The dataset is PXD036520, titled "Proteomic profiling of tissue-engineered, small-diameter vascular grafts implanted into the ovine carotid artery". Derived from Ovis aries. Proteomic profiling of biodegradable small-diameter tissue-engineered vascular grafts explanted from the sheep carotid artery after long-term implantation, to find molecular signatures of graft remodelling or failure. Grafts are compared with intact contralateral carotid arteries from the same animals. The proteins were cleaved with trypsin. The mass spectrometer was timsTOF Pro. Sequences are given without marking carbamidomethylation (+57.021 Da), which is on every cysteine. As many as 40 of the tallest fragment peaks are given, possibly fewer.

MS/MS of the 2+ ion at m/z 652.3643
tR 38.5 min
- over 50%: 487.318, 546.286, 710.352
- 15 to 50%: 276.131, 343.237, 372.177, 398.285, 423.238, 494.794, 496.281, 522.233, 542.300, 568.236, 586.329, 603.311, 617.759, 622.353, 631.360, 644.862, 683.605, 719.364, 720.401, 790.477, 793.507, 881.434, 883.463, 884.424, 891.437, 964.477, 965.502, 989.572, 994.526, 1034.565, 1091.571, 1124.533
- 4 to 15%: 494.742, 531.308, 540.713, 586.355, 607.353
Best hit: LVPLCNVLYGR [strong]
Precursor error: +1.7 ppm
Matched intensity: 19%
Bond coverage: 4 of 10
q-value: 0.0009
Measured neutral mass: 1302.714 Da
Matched peaks: 607.353 -> y5, 881.434 -> y7, 994.526 -> y8, 1091.571 -> y9, 546.286 -> y9²⁺